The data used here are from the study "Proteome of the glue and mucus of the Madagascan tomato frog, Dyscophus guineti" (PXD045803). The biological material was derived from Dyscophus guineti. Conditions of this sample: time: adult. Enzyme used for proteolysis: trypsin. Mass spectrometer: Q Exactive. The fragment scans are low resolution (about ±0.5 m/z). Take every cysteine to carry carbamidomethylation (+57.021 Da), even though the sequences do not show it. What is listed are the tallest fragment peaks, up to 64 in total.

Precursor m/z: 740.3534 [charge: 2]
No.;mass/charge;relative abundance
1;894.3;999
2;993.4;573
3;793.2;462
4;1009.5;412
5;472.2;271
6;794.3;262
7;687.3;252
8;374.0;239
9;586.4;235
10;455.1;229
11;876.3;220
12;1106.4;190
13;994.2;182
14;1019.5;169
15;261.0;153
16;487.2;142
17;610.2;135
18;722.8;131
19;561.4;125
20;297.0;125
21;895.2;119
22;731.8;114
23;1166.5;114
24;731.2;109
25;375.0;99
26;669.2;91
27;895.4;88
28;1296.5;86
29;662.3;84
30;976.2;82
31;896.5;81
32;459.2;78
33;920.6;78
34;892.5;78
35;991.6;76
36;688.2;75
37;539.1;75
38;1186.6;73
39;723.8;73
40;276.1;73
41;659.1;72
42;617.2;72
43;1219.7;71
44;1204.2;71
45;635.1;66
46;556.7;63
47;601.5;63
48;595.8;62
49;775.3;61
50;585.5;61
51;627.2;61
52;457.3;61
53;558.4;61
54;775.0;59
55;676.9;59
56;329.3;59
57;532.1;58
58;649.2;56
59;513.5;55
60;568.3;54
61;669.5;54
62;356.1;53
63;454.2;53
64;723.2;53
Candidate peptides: {"MELLVTGTEDDTR": "confident"}
Mods: none; Precursor error: -0.0 ppm; Cleavages seen: 7 of 12; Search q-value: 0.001; Measured neutral mass: 1478.692 Da; Order taken from the database: M1-E2, G7-T8, E9-D11, T12-R13
Assigned peaks: b2+ = 261.0; y2+ = 276.1; b3-H2O+ = 356.1; b3+ = 374.0; a4+ = 459.2; b4+ = 487.2; a5+ = 558.4; b5-H2O+ = 568.3; b5+ = 586.4; y11++ = 610.2; y5-H2O+ = 617.2; y5+ = 635.1; b6+ = 687.3; b6+ isotope = 688.2; parent-H2O++ = 731.2; y7-H2O+ = 775.3; y7+ = 793.2; y7+ isotope = 794.3; y8-H2O+ = 876.3; y8+ = 894.3; y8+ isotope = 895.2; y9+ = 993.4; y10+ = 1106.4